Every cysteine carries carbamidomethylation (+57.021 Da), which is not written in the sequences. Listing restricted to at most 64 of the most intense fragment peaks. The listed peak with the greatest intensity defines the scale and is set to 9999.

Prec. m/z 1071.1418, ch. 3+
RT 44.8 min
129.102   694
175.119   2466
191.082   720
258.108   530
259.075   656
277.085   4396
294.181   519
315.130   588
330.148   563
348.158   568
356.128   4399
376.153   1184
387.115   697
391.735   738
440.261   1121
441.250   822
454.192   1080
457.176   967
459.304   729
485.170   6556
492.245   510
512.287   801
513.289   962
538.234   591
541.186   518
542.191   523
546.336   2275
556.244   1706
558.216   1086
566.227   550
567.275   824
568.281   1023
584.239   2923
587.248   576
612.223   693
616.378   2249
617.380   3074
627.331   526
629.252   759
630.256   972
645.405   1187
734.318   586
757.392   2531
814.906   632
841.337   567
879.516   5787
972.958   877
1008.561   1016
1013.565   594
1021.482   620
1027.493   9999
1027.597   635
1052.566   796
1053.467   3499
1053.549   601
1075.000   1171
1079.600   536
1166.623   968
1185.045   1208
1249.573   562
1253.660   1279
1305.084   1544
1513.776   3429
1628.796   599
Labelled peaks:
- 175.119: y1
- 459.304: y4
- 546.336: y5
- 645.405: y6
- 391.735: y7^2
- 879.516: y8
- 440.261: y8^2
- 1008.561: y9
- 1079.600: y10
- 1166.623: y11
- 1253.660: y12
- 627.331: y12^2
- 1513.776: y14
- 757.392: y14^2
- 1628.796: y15
- 814.906: y15^2
- 972.958: y19^2
- 1075.000: y21^2
- 1185.045: y23^2
- 1249.573: y24^2
- 1305.084: y25-NH3^2
- 315.130: QEG internal
- 348.158: PYS internal
- 376.153: DPY internal
Putative peptide: QPMEVQEGYGFGSGDDPYSSAEPHVSGVKR selected as M+1
Chance of being right: 40%
Alternatives: QPMEVQ(+0.98)EGYGFGSGDDPYSSAEPHVSGVKR (prob. 35%); Q(+0.98)PMEVQEGYGFGSGDDPYSSAEPHVSGVKR (prob. 15%)
Protein match: Transcription intermediary factor 1-beta (TRIM28, Q13263); Taxon: Homo sapiens; Precursor neutral mass: 3210.404 Da (M+1 peak)

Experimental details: The sample is from Homo sapiens. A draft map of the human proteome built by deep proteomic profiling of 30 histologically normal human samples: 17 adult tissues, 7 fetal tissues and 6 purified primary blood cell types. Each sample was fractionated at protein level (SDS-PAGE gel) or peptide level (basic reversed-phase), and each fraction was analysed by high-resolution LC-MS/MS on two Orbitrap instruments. Recorded for this sample: clinical group: histologically normal; time: adult; material: natural killer cells; extract: basic reversed-phase peptide fractionation; method: basic reversed-phase fractionation, LTQ Orbitrap Elite; fraction: 24. How were the ions fragmented? By HCD.